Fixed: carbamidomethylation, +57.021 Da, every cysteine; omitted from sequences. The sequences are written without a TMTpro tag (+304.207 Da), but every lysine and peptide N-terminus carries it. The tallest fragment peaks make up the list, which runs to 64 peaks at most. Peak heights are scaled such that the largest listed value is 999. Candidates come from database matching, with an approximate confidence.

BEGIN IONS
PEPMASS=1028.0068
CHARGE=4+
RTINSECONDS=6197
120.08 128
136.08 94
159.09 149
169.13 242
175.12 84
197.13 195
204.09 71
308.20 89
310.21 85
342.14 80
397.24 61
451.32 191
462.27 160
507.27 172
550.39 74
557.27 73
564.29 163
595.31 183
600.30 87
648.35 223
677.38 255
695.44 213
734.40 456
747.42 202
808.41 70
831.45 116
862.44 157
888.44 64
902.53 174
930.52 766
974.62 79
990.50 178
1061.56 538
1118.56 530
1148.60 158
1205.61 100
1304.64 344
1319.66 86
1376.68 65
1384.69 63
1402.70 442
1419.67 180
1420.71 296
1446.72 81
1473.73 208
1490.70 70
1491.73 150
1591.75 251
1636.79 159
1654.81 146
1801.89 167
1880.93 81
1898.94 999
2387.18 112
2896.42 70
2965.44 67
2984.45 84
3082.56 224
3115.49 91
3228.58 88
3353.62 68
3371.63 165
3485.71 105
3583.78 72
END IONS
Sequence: SN(+0.98)GLGPVMSGNTAYPVISCPPITADWGAQDVWSSLR
Confidence in the match: 0.98
PTMs: deamidation on N2; Formula: C175[13C]7H279N45[15N]2O57S2; Theoretical neutral mass: 4107.9995 Da; Mass error: -0.3 ppm; Share of listed intensity explained: 79%; Backbone bonds with an ion: 25 of 35; Observed mass: 4107.998 Da; Residues the ladder does not order: S1-N2, A13-Y14, P15-C19, P21-I22, G27-A28, S33-L35
Marked peaks:
175.12 y1
462.27 y4
648.35 y5
747.42 y6
862.44 y7
990.50 y8
1118.56 y10
1304.64 y11
1419.67 y12
1490.70 y13
1591.75 y14
1801.89 y16
1898.94 y17
507.27 b2
564.29 b3
677.38 b4
734.40 b5
831.45 b6
930.52 b7
1061.56 b8
1148.60 b9
1205.61 b10
1319.66 b11
1420.71 b12
1654.81 b14
1880.93 y17-18
1402.70 b12-18
1473.73 b13-18
1636.79 b14-18
2387.18 b21-18
902.53 a7
169.13 internal PV-28
197.13 internal PV
308.20 internal PPI
310.21 internal PVI
397.24 internal PVIS
557.27 internal PVISC
595.31 internal PPITAD
136.08 immonium Y
159.09 immonium W

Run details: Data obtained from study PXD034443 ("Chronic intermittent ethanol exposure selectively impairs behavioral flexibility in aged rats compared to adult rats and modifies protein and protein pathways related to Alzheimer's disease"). Organism(s): Rattus norvegicus. Recorded for this sample: material: hippocampus; time: aged (70 weeks old at start); tmt mix: ethanol gavage and water gavage rats; fraction: 17. Digestion protease: trypsin. MS instrument: Q Exactive HF.